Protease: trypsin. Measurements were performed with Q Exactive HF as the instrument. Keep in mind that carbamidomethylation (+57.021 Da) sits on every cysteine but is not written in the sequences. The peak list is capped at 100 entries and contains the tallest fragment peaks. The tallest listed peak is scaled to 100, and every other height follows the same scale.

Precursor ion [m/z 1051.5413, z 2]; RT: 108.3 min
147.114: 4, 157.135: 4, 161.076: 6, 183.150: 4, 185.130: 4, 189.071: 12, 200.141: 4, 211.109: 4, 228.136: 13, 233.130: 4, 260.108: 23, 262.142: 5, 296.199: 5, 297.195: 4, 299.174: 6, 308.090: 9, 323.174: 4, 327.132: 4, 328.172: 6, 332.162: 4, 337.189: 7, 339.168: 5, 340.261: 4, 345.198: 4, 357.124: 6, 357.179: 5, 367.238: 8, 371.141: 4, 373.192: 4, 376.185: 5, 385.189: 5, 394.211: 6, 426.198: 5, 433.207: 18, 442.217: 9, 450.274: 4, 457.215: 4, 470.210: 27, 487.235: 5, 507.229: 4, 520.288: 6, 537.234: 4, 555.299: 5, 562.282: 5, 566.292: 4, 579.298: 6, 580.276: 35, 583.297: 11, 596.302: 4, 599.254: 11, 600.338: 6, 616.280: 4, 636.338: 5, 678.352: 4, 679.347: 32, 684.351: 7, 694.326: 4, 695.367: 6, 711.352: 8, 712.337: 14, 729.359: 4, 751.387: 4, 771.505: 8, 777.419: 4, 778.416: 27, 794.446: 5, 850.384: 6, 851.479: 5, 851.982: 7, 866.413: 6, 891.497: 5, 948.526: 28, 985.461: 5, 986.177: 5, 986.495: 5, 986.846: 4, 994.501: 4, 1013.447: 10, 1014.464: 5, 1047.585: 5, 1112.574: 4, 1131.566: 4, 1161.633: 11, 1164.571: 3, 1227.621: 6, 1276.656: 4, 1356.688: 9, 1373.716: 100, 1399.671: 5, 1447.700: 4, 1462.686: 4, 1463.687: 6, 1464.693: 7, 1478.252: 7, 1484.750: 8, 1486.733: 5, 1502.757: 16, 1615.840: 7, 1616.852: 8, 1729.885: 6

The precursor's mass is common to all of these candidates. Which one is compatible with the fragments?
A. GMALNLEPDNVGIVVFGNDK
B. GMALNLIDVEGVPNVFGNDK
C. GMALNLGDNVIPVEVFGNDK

Answer A: GMALNLEPDNVGIVVFGNDK.

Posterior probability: 0.99
Peaks accounted for: y(1) at 147.114; int. AL-CO at 157.135; a(2) at 161.076; int. AL at 185.130; b(2) at 189.071; int. LN-CO at 200.141; int. LN at 228.136; b(3) at 260.108; y(2) at 262.142; int. ALN at 299.174; int. PDN at 327.132; int. NLE-H2O at 339.168; a(4) at 345.198; int. NLE at 357.179; b(4) at 373.192; y(3) at 376.185; int. PDNV at 426.198; y(4) at 433.207; b(5)-NH3 at 470.210; b(5) at 487.235; y(5) at 580.276; b(6)-NH3 at 583.297; y(13)-H2O^2+ at 678.352; y(6) at 679.347; b(7)-H2O at 711.352; b(7)-NH3 at 712.337; b(7) at 729.359; y(7) at 778.416; y(8) at 891.497; y(9) at 948.526; y(10) at 1047.585; y(11) at 1161.633; y(12) at 1276.656; y(13)-NH3 at 1356.688; y(13) at 1373.716; y(14)-H2O at 1484.750; y(14) at 1502.757; y(15) at 1615.840; y(15) isotope at 1616.852; y(16) at 1729.885